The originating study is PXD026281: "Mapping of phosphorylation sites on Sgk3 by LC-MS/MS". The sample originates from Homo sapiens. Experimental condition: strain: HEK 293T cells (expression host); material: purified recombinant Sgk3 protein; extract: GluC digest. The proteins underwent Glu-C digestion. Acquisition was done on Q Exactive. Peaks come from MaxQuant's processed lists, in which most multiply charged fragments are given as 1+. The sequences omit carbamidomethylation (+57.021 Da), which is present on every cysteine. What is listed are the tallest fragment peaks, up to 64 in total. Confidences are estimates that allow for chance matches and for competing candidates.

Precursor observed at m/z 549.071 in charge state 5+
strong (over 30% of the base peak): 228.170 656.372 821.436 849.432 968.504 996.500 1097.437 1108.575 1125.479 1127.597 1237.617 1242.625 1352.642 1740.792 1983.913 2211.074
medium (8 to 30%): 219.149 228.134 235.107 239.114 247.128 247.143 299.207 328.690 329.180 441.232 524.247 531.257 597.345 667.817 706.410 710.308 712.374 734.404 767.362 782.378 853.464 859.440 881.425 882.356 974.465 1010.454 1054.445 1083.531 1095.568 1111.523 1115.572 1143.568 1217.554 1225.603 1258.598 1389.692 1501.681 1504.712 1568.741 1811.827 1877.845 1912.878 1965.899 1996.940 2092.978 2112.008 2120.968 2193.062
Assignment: VKATAGDTHLGGEDFDNRLVNHFVE
P(correct): 0.90
Mods: none; Formula: C119H181N35O40; Bond coverage: 11 of 24; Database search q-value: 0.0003; Protein's organism: Homo sapiens; Observed mass: 2740.319 Da
Peak labels:
mz,ion
228.134,int(LGG)
228.170,b2+
247.128,y2+
299.207,b3+
441.232,b9++
531.257,y4+
667.817,b14-H2O++
881.425,y24+++
1108.575,b12+
1127.597,y9+
1225.603,y10-NH3+
1237.617,b13+
1242.625,y10+
1352.642,b14+
1389.692,y11+
1504.712,y12+
2193.062,b21-H2O+
2211.074,b21+